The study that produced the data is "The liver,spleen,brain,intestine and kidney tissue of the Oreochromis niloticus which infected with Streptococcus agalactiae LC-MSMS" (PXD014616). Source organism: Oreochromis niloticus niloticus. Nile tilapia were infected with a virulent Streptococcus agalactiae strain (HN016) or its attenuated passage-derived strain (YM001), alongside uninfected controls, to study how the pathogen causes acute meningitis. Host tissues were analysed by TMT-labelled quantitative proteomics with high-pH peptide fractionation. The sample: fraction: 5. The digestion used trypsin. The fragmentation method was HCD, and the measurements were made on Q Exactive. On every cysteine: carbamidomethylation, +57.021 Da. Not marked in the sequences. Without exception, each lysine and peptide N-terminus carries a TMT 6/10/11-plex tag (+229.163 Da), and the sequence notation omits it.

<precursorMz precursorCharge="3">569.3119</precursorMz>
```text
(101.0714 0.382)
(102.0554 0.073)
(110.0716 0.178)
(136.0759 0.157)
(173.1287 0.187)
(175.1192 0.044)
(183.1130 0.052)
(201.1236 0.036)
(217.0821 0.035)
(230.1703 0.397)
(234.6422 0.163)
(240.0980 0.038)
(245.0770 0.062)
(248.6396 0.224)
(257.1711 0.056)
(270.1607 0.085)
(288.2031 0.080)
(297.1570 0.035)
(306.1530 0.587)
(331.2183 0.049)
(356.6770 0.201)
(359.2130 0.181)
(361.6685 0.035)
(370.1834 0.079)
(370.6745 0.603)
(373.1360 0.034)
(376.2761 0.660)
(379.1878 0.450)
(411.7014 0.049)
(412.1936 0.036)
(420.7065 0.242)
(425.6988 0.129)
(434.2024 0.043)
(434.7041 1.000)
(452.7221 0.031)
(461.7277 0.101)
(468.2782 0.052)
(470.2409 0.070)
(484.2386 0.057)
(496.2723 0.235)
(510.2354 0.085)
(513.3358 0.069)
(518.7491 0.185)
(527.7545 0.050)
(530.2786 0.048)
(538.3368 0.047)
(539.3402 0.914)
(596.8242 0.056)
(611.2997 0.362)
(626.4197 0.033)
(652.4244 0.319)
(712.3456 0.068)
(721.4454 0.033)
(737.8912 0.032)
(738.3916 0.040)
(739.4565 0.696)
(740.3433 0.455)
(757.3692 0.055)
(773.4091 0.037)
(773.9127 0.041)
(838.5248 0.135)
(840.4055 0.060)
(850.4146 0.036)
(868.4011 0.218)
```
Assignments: [(376.28, "y1 +K"), (539.34, "y2 +Y"), (652.42, "y3 +L"), (739.46, "y4 +S"), (838.52, "y5 +V"), (359.21, "b1 +Q(deam)"), (496.27, "b2 +H"), (248.64, "b2^2+"), (611.30, "b3 +D"), (306.15, "b3^2+"), (740.34, "b4 +E"), (370.67, "b4^2+"), (868.40, "b5 +Q"), (434.70, "b5^2+"), (484.24, "b6^2+ +V"), (527.75, "b7^2+ +S"), (721.45, "y4-18"), (596.82, "y8-18^2+"), (361.67, "b4-18^2+"), (425.70, "b5-18^2+"), (518.75, "b7-18^2+"), (331.22, "a1"), (468.28, "a2"), (712.35, "a4"), (840.41, "a5"), (173.13, "internal-SL-28"), (183.11, "internal-SL-18"), (201.12, "internal-SL"), (217.08, "internal-DE-28"), (245.08, "internal-DE"), (373.14, "internal-DEQ"), (101.07, "Q immonium"), (102.06, "E immonium"), (110.07, "H immonium"), (136.08, "Y immonium"), (230.17, "intact tag")]
Match: Q(deam)HDEQVSLYK
Chance of being right: 99%
Other candidates: -
Mass error: +2.9 ppm
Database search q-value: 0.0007
Organism: Oreochromis niloticus
Order not shown by the fragments: none